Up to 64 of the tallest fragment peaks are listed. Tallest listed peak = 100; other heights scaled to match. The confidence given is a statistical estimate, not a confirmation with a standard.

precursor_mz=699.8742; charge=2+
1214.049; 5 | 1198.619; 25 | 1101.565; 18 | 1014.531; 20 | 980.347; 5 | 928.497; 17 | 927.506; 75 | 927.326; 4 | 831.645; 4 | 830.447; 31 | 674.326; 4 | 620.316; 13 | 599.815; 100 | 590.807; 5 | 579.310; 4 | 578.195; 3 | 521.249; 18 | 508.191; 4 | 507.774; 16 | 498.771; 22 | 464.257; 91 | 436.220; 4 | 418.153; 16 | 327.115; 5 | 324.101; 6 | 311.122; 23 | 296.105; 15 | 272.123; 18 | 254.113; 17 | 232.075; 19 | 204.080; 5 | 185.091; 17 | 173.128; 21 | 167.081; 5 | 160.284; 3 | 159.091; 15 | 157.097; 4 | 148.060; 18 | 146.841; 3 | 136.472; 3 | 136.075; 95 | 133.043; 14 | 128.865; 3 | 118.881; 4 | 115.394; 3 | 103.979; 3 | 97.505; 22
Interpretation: SLPSSPPIVGSVCR
Confidence: 0.99
Modified residues: none
Chemical formula: C60H103N17O19S
Calculated monoisotopic mass: 1397.7337 Da
Bond coverage: 7 of 13
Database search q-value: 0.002
Annotation: 521.249 (y5) | 620.316 (y6) | 830.447 (y8) | 927.506 (y9) | 464.257 (y9(2+)) | 1014.531 (y10) | 507.774 (y10(2+)) | 1101.565 (y11) | 1198.619 (y12) | 599.815 (y12(2+)) | 498.771 (y10-H2O(2+)) | 590.807 (y12-H2O(2+)) | 173.128 (a2) | 157.097 (internal-VG) | 167.081 (internal-PS-H2O) | 185.091 (internal-PS) | 254.113 (internal-PSS-H2O) | 272.123 (internal-PSS) | 579.310 (internal-PSSPPI)

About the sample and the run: MS/MS fragmentation: HCD.